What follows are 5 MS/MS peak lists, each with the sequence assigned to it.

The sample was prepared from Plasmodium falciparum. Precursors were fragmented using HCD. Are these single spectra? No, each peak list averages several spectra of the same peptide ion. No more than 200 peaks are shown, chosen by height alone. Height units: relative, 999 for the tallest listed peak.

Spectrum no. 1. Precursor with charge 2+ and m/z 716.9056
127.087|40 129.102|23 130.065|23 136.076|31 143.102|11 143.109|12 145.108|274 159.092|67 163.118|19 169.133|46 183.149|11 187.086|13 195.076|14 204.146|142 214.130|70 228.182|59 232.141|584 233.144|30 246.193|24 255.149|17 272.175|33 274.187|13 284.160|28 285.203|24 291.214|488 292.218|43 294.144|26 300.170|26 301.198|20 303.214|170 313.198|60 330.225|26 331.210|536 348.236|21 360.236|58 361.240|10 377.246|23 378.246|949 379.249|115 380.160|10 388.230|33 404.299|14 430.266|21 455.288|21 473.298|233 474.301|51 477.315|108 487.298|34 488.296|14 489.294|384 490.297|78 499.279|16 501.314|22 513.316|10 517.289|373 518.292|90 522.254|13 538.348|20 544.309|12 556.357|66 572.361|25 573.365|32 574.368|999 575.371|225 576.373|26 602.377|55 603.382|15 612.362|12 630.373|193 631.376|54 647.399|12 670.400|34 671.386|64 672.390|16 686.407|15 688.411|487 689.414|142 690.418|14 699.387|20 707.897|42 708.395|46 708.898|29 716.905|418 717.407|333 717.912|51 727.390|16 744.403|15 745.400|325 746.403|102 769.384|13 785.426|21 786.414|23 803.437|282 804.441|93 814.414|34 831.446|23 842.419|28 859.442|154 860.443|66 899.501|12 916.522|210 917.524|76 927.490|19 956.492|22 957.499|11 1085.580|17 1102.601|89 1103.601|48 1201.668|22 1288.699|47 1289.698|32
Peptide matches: {"[iTRAQ4plex]-SVWLDNPVSK[iTRAQ4plex]": "confident"}
Mods: an iTRAQ 4-plex tag on the N-terminus and an iTRAQ 4-plex tag on K10; Explained intensity: 87%; Order not fixed by the main ion series: none
Labelled peaks: 145.11 -> whole tag, 159.09 -> imm W, 204.15 -> a1, 232.14 -> b1, 233.14 -> b1 13C, 272.18 -> WL-CO internal, 274.19 -> y1-NH3, 284.16 -> PVS internal, 291.21 -> y1, 292.22 -> y1 13C, 300.17 -> WL internal, 303.21 -> a2, 313.20 -> b2-H2O, 331.21 -> b2, 360.24 -> y2-H2O, 361.24 -> y2-H2O 13C, 378.25 -> y2, 379.25 -> y2 13C, 477.32 -> y3, 489.29 -> a3, 490.30 -> a3 13C, 499.28 -> b3-H2O, 517.29 -> b3, 518.29 -> b3 13C, 556.36 -> y4-H2O, 574.37 -> y4, 575.37 -> y4 13C, 576.37 -> y4 13C2, 602.38 -> a4, 603.38 -> a4 13C, 612.36 -> b4-H2O, 630.37 -> b4, 631.38 -> b4 13C, 670.40 -> y5-H2O, 671.39 -> y5-NH3, 672.39 -> y5-NH3 13C, 688.41 -> y5, 689.41 -> y5 13C, 690.42 -> y5 13C2, 707.90 -> parent-H2O++, 708.40 -> parent-NH3++, 708.90 -> parent-NH3++ 13C, 716.91 -> parent++, 717.41 -> a5, 727.39 -> b5-H2O, 745.40 -> b5, 746.40 -> b5 13C, 785.43 -> y6-H2O, 786.41 -> y6-NH3, 803.44 -> y6, 804.44 -> y6 13C, 831.45 -> a6, 842.42 -> b6-NH3, 859.44 -> b6, 860.44 -> b6 13C, 899.50 -> y7-NH3, 916.52 -> y7, 917.52 -> y7 13C, 956.49 -> b7, 957.50 -> b7 13C, 1085.58 -> y8-NH3, 1102.60 -> y8, 1103.60 -> y8 13C, 1201.67 -> y9

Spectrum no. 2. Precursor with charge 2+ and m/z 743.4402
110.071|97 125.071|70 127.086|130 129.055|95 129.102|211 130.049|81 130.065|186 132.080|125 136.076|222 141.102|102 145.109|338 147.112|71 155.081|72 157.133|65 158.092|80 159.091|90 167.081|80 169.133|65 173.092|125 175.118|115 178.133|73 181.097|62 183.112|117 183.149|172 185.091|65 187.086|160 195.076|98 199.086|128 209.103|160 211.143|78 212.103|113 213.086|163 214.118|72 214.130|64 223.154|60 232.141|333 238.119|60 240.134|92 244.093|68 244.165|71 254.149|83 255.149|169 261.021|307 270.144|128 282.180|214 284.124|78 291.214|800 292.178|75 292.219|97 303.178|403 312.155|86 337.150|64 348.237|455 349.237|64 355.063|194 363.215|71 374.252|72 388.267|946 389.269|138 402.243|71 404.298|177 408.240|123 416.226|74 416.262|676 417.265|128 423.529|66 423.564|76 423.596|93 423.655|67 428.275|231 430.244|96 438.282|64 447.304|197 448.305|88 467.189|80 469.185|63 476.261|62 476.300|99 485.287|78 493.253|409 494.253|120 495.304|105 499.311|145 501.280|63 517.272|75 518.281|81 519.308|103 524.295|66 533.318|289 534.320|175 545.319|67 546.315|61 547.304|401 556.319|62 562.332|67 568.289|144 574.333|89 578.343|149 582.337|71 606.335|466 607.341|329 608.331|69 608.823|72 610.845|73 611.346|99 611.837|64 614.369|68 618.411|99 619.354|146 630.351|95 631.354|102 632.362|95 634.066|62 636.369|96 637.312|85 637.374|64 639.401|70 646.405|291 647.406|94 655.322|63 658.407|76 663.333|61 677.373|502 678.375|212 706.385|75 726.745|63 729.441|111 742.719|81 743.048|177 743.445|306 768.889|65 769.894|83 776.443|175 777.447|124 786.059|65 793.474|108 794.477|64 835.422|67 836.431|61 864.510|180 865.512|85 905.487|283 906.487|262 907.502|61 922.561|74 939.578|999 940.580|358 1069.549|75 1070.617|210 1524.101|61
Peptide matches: {"[iTRAQ4plex]-SAIMPIALLWAR": "confident"}
Mods: an iTRAQ 4-plex tag on the N-terminus; Explained intensity: 28%; Order not fixed by the main ion series: P5-I6, L9-A11
Labelled peaks: 145.11 -> whole tag, 158.09 -> y1-NH3, 159.09 -> imm W, 175.12 -> y1, 232.14 -> b1, 282.18 -> PIA internal, 303.18 -> b2, 388.27 -> a3, 389.27 -> a3 13C, 416.26 -> b3, 417.27 -> b3 13C, 519.31 -> a4, 545.32 -> y4, 547.30 -> b4, 619.35 -> y11-NH3++, 658.41 -> y5, 729.44 -> y6, 743.45 -> parent++, 939.58 -> y8, 940.58 -> y8 13C, 1070.62 -> y9

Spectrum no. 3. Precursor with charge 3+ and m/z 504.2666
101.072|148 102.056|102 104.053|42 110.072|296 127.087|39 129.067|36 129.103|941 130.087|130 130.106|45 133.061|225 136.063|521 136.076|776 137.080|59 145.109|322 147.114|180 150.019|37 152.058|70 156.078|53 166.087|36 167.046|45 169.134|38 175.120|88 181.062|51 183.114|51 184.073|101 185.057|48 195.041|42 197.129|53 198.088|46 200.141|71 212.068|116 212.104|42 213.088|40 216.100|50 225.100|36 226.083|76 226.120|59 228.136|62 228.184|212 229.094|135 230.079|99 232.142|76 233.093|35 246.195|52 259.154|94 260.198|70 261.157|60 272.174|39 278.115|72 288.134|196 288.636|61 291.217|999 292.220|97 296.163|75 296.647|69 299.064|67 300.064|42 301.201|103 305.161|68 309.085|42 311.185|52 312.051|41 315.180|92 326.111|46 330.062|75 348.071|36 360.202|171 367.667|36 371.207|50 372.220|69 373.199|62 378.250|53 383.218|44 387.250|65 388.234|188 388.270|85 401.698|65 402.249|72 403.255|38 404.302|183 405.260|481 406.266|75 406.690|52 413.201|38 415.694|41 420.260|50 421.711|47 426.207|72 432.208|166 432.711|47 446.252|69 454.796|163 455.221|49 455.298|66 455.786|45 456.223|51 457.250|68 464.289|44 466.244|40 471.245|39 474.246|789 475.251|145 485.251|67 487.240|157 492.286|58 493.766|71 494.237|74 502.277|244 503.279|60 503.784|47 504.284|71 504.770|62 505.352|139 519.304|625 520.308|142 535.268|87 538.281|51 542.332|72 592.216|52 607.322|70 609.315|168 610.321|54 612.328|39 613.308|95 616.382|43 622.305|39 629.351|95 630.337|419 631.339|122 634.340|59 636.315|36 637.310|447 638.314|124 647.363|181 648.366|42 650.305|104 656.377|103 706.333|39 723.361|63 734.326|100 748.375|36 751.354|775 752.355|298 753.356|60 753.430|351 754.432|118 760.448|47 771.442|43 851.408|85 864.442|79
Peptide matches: {"[iTRAQ4plex]-SQNYNIQNNK[iTRAQ4plex]": "confident"}
Mods: an iTRAQ 4-plex tag on the N-terminus and an iTRAQ 4-plex tag on K10; Explained intensity: 48%; Order not fixed by the main ion series: none
Labelled peaks: 101.07 -> imm Q, 136.08 -> imm Y, 137.08 -> imm Y 13C, 145.11 -> whole tag, 200.14 -> NI-CO internal, 228.14 -> NI internal, 229.09 -> NN internal, 232.14 -> b1, 278.12 -> NY internal, 291.22 -> y1, 292.22 -> y1 13C, 360.20 -> b2, 387.25 -> y2-H2O, 388.23 -> y2-NH3, 405.26 -> y2, 406.27 -> y2 13C, 446.25 -> a3, 474.25 -> b3, 475.25 -> b3 13C, 502.28 -> y3-NH3, 503.28 -> y3-NH3 13C, 519.30 -> y3, 520.31 -> y3 13C, 609.32 -> a4, 610.32 -> a4 13C, 629.35 -> y4-H2O, 630.34 -> y4-NH3, 631.34 -> y4-NH3 13C, 637.31 -> b4, 638.31 -> b4 13C, 647.36 -> y4, 648.37 -> y4 13C, 723.36 -> a5, 734.33 -> b5-NH3, 751.35 -> b5, 752.36 -> b5 13C, 753.36 -> b5 13C2, 760.45 -> y5, 864.44 -> b6

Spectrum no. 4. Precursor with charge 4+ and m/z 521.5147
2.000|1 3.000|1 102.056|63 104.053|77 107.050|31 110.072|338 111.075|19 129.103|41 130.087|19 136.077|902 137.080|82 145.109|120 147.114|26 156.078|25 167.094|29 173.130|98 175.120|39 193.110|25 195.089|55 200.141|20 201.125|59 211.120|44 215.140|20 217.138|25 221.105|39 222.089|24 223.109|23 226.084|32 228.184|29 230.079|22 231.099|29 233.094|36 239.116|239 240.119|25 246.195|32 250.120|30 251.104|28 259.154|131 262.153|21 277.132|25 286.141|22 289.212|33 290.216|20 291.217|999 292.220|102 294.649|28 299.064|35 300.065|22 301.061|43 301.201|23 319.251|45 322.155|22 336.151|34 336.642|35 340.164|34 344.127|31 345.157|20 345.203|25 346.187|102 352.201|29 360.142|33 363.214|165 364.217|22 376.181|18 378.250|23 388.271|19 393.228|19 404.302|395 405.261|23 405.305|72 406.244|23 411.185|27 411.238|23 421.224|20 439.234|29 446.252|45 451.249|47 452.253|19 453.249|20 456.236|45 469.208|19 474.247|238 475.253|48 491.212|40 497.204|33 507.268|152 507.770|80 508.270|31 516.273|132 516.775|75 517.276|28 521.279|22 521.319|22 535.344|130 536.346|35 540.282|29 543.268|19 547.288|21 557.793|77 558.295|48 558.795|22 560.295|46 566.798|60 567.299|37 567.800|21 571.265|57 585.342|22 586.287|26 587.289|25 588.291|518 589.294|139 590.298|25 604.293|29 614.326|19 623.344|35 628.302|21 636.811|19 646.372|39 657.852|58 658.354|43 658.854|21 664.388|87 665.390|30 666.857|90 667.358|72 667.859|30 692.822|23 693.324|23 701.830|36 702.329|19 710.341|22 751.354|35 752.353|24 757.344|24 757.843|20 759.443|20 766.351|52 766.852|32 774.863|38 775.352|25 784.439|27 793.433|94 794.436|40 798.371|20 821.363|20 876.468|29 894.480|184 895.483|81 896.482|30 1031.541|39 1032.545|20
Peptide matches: {"[iTRAQ4plex]-NSQNYSLTHTEEMIK[iTRAQ4plex]": "confident"}
Mods: an iTRAQ 4-plex tag on the N-terminus and an iTRAQ 4-plex tag on K15; Explained intensity: 81%; Order not fixed by the main ion series: none
Labelled peaks: 102.06 -> imm E, 104.05 -> imm M, 110.07 -> imm H, 111.08 -> imm H 13C, 136.08 -> imm Y, 137.08 -> imm Y 13C, 145.11 -> whole tag, 173.13 -> SL-CO internal, 201.13 -> SL internal, 211.12 -> TH-CO internal, 215.14 -> LT internal, 221.11 -> TH-H2O internal, 223.11 -> YS-CO internal, 231.10 -> TE internal, 233.09 -> YS-H2O internal, 239.12 -> TH internal, 240.12 -> TH internal 13C, 251.10 -> YS internal, 259.15 -> b1, 291.22 -> y1, 292.22 -> y1 13C, 322.16 -> THT-H2O internal, 340.16 -> THT internal, 346.19 -> b2, 352.20 -> LTH internal, 360.14 -> TEE internal, 404.30 -> y2, 405.31 -> y2 13C, 439.23 -> y6-NH3++, 446.25 -> a3, 453.25 -> LTHT internal, 456.24 -> b3-H2O, 469.21 -> THTE internal, 474.25 -> b3, 475.25 -> b3 13C, 497.20 -> HTEE internal, 507.27 -> y7-H2O++, 507.77 -> y7-H2O++ 13C, 508.27 -> y7-H2O++ 13C2, 516.27 -> y7++, 516.78 -> y7++ 13C, 517.28 -> y7++ 13C2, 535.34 -> y3, 536.35 -> y3 13C, 557.79 -> y8-H2O++, 558.30 -> y8-H2O++ 13C, 558.80 -> y8-H2O++ 13C2, 560.30 -> a4, 566.80 -> y8++, 567.30 -> y8++ 13C, 567.80 -> y8++ 13C2, 571.27 -> b4-NH3, 586.29 -> b9-H2O++, 588.29 -> b4, 589.29 -> b4 13C, 590.30 -> b4 13C2, 623.34 -> y9++, 636.81 -> b10-H2O++, 646.37 -> y4-H2O, 657.85 -> y10-H2O++, 658.35 -> y10-H2O++ 13C, 658.85 -> y10-H2O++ 13C2, 664.39 -> y4, 665.39 -> y4 13C, 666.86 -> y10++, 667.36 -> y10++ 13C, 667.86 -> y10++ 13C2, 701.83 -> b11-NH3++, 702.33 -> b11-NH3++ 13C, 710.34 -> b11++, 751.35 -> b5, 752.35 -> b5 13C, 766.35 -> b12-NH3++, 766.85 -> b12-NH3++ 13C, 774.86 -> b12++, 775.35 -> b12++ 13C, 793.43 -> y5, 794.44 -> y5 13C, 821.36 -> b6-NH3, 876.47 -> y6-H2O, 894.48 -> y6, 895.48 -> y6 13C, 896.48 -> y6 13C2, 1031.54 -> y7, 1032.55 -> y7 13C

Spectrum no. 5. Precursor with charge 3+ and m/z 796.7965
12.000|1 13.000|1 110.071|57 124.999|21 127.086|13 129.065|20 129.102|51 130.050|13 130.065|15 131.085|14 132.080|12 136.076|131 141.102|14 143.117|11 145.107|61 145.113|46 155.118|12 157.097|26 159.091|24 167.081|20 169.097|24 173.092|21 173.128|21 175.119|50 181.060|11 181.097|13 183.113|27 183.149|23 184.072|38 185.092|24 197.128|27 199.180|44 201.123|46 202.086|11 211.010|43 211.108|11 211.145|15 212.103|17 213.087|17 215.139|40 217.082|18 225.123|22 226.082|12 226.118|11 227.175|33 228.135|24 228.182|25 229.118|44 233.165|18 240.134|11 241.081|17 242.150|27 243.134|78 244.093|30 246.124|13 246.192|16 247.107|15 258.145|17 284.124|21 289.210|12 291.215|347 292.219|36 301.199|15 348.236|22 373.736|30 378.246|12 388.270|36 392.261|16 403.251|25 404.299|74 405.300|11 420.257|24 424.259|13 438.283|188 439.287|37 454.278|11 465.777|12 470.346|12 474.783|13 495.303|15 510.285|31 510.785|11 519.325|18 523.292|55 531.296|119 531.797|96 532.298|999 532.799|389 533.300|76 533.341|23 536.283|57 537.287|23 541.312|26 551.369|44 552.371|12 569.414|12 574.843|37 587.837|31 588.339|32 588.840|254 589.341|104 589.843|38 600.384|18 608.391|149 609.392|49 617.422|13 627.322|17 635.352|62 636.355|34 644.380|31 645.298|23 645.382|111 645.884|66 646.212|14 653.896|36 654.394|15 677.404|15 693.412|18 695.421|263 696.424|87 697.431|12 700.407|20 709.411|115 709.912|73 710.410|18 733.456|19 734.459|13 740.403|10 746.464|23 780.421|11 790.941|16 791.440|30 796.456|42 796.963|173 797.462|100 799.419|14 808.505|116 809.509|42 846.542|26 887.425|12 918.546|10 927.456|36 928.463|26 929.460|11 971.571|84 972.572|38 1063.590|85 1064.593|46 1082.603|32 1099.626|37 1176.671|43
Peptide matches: {"[iTRAQ4plex]-SK[iTRAQ4plex]LETTDILQYLSGLFK[iTRAQ4plex]": "confident"}
Mods: an iTRAQ 4-plex tag on the N-terminus, an iTRAQ 4-plex tag on K2 and an iTRAQ 4-plex tag on K17; Explained intensity: 66%; Order not fixed by the main ion series: S1-L3
Labelled peaks: 136.08 -> imm Y, 145.11 -> whole tag, 173.13 -> LS-CO internal, 183.11 -> LS-H2O internal, 199.18 -> IL-CO internal, 201.12 -> LS internal, 215.14 -> LE-CO internal, 217.08 -> TD internal, 225.12 -> LE-H2O internal, 227.18 -> IL internal, 229.12 -> DI internal, 240.13 -> LSG-H2O internal, 242.15 -> LQ internal, 243.13 -> LE internal, 258.15 -> LSG internal, 291.22 -> y1, 292.22 -> y1 13C, 373.74 -> b4++, 424.26 -> b5++, 438.28 -> y2, 439.29 -> y2 13C, 465.78 -> b6-H2O++, 474.78 -> b6++, 523.29 -> b7-H2O++, 532.30 -> b7++, 532.80 -> b7++ 13C, 533.30 -> b7++ 13C2, 541.31 -> y8-H2O++, 551.37 -> y3, 552.37 -> y3 13C, 588.84 -> b8++, 589.34 -> b8++ 13C, 589.84 -> b8++ 13C2, 608.39 -> y4, 609.39 -> y4 13C, 617.42 -> b3, 645.38 -> b9++, 645.88 -> b9++ 13C, 677.40 -> y5-H2O, 695.42 -> y5, 696.42 -> y5 13C, 697.43 -> y5 13C2, 700.41 -> b10-H2O++, 709.41 -> b10++, 709.91 -> b10++ 13C, 710.41 -> b10++ 13C2, 746.46 -> b4, 790.94 -> b11++, 791.44 -> b11++ 13C, 808.51 -> y6, 809.51 -> y6 13C, 971.57 -> y7, 972.57 -> y7 13C, 1063.59 -> b7, 1064.59 -> b7 13C, 1082.60 -> y8-NH3, 1099.63 -> y8, 1176.67 -> b8